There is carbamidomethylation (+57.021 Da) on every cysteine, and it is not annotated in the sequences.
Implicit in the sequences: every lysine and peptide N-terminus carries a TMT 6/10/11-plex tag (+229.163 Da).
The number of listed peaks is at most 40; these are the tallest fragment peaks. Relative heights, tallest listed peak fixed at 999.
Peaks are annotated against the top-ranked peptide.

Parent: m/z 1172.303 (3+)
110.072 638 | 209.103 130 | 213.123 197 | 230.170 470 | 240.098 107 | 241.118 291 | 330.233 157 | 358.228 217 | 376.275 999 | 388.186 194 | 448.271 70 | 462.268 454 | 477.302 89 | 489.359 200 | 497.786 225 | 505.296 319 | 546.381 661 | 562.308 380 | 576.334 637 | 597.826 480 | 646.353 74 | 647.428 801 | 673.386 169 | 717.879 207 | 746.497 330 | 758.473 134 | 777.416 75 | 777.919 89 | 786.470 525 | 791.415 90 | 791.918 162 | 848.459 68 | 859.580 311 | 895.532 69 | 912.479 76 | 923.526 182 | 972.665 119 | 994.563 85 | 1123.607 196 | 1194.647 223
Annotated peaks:
| m/z | ion |
|---|---|
| 376.275 | y1 +K |
| 489.359 | y2 +I |
| 546.381 | y3 +G |
| 647.428 | y4 +T |
| 746.497 | y5 +V |
| 859.580 | y6 +L |
| 972.665 | y7 +I |
| 358.228 | b1 +Q |
| 505.296 | b2 +F |
| 576.334 | b3 +A |
| 673.386 | b4 +P |
| 786.470 | b5 +I |
| 923.526 | b6 +H |
| 462.268 | b6(2+) |
| 994.563 | b7 +A |
| 497.786 | b7(2+) |
| 1123.607 | b8 +E |
| 562.308 | b8(2+) |
| 1194.647 | b9 +A |
| 597.826 | b9(2+) |
| 646.353 | b10(2+) +P |
| 717.879 | b11(2+) +E(+14.02) |
| 791.415 | b12(2+) +F |
| 912.479 | b14(2+) +IE |
| 330.233 | a1 |
| 477.302 | a2 |
| 758.473 | a5 |
| 895.532 | a6 |
| 209.103 | int(HA) |
| 213.123 | int(PE(+14.02)-CO) |
| 241.118 | int(PE(+14.02)) |
| 388.186 | int(PE(+14.02)F) |
| 110.072 | imm(H) |
| 230.170 | intact tag |
| 791.918 | b12(2+)+i |
Best match: QFAPIHAEAPE(+14.02)FIEM(+15.99)SVEQEILVTGIK
Est. probability: 0.85
Could also be: none in contention
Theoretical neutral mass: 3513.8835 Da; Explained intensity: 96%; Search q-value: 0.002; Species: Mus musculus; Residues whose order the peaks leave open: I13-E14, M15-E20

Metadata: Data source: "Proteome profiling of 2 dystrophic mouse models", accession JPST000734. Organism(s): Mus musculus. Sample conditions: strain: C57BL/6 background; material: tibialis anterior muscle; health: mixed: healthy and Duchenne muscular dystrophy models; multiplexed genotypes: wild type, mdx, mdx52 (3 mice each); fraction: IEF fraction 51. Cleaved with trypsin. Tandem mass spectra were obtained on Q Exactive by means of HCD fragmentation.